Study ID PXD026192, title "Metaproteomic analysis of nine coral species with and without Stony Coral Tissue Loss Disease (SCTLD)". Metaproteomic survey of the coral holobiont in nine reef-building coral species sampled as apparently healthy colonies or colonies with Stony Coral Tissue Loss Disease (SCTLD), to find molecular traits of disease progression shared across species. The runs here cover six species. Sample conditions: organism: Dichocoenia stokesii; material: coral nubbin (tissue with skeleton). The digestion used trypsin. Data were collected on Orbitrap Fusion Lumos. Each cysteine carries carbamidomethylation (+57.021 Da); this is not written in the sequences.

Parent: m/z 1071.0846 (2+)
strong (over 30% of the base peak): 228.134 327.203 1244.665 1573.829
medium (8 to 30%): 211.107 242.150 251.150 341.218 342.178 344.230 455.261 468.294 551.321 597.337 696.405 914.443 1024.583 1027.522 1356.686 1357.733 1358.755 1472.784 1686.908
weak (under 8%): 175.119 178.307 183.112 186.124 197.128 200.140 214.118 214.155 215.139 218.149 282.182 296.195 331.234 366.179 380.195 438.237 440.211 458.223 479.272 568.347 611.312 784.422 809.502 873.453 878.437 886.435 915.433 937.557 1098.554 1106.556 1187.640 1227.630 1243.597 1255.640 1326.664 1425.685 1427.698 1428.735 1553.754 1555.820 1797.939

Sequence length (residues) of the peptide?
19 residues in total.

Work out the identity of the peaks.
| m/z | ion |
|---|---|
| 218.149 | y2 +AK |
| 331.234 | y3 +L |
| 468.294 | y4 +H |
| 597.337 | y5 +E |
| 696.405 | y6 +V |
| 809.502 | y7 +I |
| 937.557 | y8 +Q |
| 1024.583 | y9 +S |
| 1187.640 | y10 +Y |
| 1244.665 | y11 +G |
| 1357.733 | y12 +L |
| 1472.784 | y13 +D |
| 1573.829 | y14 +T |
| 1686.908 | y15 +I |
| 228.134 | b2 +LN |
| 327.203 | b3 +V |
| 455.261 | b4 +Q |
| 568.347 | b5 +I |
| 784.422 | b7 +TD |
| 1227.630 | y11-NH3 |
| 1555.820 | y14-H2O |
| 1797.939 | y16-NH3 |
| 211.107 | b2-NH3 |
| 438.237 | b4-NH3 |
| 551.321 | b5-NH3 |
| 1428.735 | b13-NH3 |
| 200.140 | a2 |
| 186.124 | NV-CO internal |
| 197.128 | IT-H2O internal |
| 214.118 | NV internal |
| 214.155 | QI-CO internal |
| 215.139 | IT internal |
| 242.150 | QI internal |
| 251.150 | HL internal |
| 341.218 | VQI internal |
| 342.178 | NVQ internal |
| 366.179 | VEH internal |
| 380.195 | EHL internal |
| 458.223 | QITD internal |

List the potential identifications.
LNVQITDLGYSQIVEHLAK (0.99)

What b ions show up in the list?
b2, b3, b4, b5 and b7.